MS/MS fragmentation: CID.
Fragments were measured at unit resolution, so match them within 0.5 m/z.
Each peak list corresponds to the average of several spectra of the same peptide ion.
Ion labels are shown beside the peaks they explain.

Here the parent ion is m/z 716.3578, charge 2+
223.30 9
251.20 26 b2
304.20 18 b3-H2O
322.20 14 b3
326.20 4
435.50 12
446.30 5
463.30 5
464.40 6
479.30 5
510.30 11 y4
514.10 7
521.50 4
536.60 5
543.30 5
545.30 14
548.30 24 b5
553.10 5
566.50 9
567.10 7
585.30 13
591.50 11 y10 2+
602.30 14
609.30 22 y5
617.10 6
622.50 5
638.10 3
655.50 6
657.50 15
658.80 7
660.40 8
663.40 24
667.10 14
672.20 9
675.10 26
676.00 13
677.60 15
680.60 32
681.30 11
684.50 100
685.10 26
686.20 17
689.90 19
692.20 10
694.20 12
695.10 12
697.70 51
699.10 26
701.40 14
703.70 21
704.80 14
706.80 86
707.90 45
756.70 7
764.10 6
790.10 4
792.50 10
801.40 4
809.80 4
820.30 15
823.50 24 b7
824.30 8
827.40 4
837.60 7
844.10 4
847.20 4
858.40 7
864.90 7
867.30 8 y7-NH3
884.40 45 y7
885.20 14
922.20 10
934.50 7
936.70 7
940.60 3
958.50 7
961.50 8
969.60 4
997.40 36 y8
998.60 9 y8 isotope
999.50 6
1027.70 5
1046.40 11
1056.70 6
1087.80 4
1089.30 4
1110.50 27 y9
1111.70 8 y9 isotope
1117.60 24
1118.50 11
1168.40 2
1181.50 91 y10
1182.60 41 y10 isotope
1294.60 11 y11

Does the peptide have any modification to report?
Yes, this peptide carries carbamidomethylation on C6 and oxidation on M9.

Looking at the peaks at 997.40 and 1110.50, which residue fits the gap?
That is a gap of 113.10, so it matches leucine or isoleucine (L/I) (residue mass 113.08).

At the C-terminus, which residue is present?
R = arginine.

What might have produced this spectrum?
{"HLALLC[Carbamidomethyl]DVM[Oxidation]TSR": "very high, 99%"}

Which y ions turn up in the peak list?
y4, y5, y7, y8, y9, y10 and y11.

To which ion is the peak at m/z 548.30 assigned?
m/z 548.30, ion b5, the first 5 residues (HLALL), charge 1+.